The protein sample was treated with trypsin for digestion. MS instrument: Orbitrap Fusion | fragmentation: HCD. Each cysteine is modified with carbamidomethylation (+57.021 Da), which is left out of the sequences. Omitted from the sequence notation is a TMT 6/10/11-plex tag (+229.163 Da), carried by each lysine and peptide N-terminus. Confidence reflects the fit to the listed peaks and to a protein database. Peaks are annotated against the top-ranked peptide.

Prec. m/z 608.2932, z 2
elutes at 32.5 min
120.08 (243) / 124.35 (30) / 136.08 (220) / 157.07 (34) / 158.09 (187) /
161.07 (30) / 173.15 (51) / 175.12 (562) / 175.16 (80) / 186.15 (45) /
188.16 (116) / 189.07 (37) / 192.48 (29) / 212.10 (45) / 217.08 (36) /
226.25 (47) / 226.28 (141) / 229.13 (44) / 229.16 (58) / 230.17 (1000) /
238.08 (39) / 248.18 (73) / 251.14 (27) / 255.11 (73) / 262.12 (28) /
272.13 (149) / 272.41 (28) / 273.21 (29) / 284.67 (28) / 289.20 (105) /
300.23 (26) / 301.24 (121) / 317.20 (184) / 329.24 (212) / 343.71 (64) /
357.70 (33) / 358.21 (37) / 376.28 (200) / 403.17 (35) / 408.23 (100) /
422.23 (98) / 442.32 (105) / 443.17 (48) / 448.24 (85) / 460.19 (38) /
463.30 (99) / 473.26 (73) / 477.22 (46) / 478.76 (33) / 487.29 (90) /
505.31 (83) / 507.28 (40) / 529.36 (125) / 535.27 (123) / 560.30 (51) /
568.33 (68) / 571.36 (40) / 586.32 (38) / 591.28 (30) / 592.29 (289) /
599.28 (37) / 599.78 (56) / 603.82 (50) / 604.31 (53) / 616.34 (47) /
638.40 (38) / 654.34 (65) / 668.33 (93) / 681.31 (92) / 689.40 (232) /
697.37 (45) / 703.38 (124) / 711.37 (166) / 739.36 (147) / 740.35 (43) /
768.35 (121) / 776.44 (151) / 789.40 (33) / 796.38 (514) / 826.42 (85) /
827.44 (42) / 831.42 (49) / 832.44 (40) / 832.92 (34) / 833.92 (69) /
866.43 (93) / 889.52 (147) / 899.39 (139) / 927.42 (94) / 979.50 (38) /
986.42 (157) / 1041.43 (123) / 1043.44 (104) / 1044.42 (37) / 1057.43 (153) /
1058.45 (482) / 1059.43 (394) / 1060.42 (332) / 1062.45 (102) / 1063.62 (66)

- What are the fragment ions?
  [(175.12, "y1"), (477.22, "y4"), (681.31, "y6"), (768.35, "y7"), (899.39, "y8"), (317.20, "b1"), (448.24, "b2"), (535.27, "b3"), (592.29, "b4"), (739.36, "b5"), (796.38, "b6"), (927.42, "b7"), (158.09, "y1-NH3"), (272.13, "y2-NH3"), (403.17, "y3-NH3"), (460.19, "y4-NH3"), (289.20, "a1"), (507.28, "a3"), (711.37, "a5"), (599.28, "precursor-H2O^2+"), (599.78, "precursor-NH3^2+"), (262.12, "int. GFG"), (120.08, "imm. F"), (230.17, "whole tag")]

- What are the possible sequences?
  SMSGFGMNR (very strong)

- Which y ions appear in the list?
  y1, y4, y6, y7 and y8.

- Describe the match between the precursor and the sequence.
  That is an error of -1.7 ppm, since the calculated m/z is 608.2942.

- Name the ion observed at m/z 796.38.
  It is b6 at m/z 796.38: the first 6 residues (SMSGFG), charge 1+.

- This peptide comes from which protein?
  CCR4-NOT transcription complex subunit 2 (CNOT2, Q9NZN8), residues 190 to 198.